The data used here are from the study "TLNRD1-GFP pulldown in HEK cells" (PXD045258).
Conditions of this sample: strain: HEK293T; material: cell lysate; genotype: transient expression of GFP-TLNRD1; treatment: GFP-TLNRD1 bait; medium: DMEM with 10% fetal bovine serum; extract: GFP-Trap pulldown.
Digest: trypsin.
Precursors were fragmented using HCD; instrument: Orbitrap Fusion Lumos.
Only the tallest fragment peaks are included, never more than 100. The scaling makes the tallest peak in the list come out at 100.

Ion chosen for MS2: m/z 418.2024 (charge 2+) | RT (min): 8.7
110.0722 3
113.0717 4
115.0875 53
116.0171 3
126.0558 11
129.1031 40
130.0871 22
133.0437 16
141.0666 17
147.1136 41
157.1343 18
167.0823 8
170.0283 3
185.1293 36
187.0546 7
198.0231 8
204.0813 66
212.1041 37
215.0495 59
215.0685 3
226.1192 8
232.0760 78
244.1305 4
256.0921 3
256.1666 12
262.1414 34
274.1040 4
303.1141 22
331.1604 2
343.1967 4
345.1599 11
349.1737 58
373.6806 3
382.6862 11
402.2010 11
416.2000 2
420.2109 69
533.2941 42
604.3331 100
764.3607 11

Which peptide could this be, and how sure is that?
AC[Carbamidomethyl]ALASDK
Probability: 99%
Not ruled out: none

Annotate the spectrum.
{"604.3331": "y6", "232.0760": "b2", "420.2109": "y4", "204.0813": "a2", "349.1737": "y3", "533.2941": "y5", "147.1136": "y1", "129.1031": "y1-H2O", "185.1293": "internal AL", "262.1414": "y2", "130.0871": "y1-NH3", "303.1141": "b3", "157.1343": "internal AL-CO", "133.0437": "Imm-C(cam)", "256.1666": "internal ALA", "382.6862": "y7^2", "764.3607": "y7", "345.1599": "internal C[Carbamidomethyl]AL", "402.2010": "y4-H2O", "244.1305": "y2-H2O", "343.1967": "internal ALAS", "274.1040": "internal ASD", "256.0921": "internal ASD-H2O", "373.6806": "y7-H2O^2", "416.2000": "b4", "331.1604": "y3-H2O"}

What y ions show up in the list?
y1, y2, y3, y4, y5, y6 and y7.

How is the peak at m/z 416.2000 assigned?
At m/z 416.2000 the ion is b4, which denotes the first 4 residues (ACAL), charge 1+.

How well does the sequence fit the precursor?
The calculated value is m/z 418.2026, and the resulting error is -0.4 ppm.